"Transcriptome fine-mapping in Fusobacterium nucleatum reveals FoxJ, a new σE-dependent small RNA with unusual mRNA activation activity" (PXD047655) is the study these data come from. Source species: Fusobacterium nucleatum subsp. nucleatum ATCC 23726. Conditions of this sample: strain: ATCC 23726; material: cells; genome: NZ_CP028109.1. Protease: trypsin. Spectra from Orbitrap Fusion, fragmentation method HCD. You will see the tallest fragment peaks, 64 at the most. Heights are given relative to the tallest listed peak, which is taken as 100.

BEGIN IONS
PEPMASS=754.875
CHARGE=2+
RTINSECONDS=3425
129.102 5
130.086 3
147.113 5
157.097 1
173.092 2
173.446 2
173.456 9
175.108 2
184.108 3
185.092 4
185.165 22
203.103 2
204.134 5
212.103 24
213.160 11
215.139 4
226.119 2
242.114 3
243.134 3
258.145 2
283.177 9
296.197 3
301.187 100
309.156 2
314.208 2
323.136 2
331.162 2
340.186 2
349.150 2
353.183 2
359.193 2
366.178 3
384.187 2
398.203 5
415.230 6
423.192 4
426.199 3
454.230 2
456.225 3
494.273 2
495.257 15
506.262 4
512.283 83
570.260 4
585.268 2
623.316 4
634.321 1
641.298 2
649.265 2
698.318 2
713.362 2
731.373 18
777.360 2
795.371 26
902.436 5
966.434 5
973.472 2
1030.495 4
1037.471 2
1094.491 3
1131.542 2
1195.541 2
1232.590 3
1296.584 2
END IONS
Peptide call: VITTGAGNPGAFM[Oxidation]EK, 99%
Chemical formula: C65H105N17O22S; Intensity explained: 33%; Bond coverage: 11 of 14; Species: Fusobacterium nucleatum; Observed mass: 1507.735 Da; Order not fixed by the main ion series: V1-I2, G7-N8, M13-E14
What each peak is:
- 147.11: y1
- 423.19: y3
- 570.26: y4
- 641.30: y5
- 698.32: y6
- 795.37: y7
- 966.43: y9
- 1037.47: y10
- 1094.49: y11
- 1195.54: y12
- 1296.58: y13
- 213.16: b2
- 314.21: b3
- 129.10: y1-H2O
- 130.09: y1-NH3
- 258.15: y2-H2O
- 359.19: y3-CH4SO
- 506.26: y4-CH4SO
- 634.32: y6-CH4SO
- 731.37: y7-CH4SO
- 777.36: y7-H2O
- 902.44: y9-CH4SO
- 973.47: y10-CH4SO
- 1030.50: y11-CH4SO
- 1131.54: y12-CH4SO
- 1232.59: y13-CH4SO
- 296.20: b3-H2O
- 185.17: a2
- 226.12: internal PGA
- 331.16: internal TTGA
- 649.27: internal PGAFM[Oxidation]E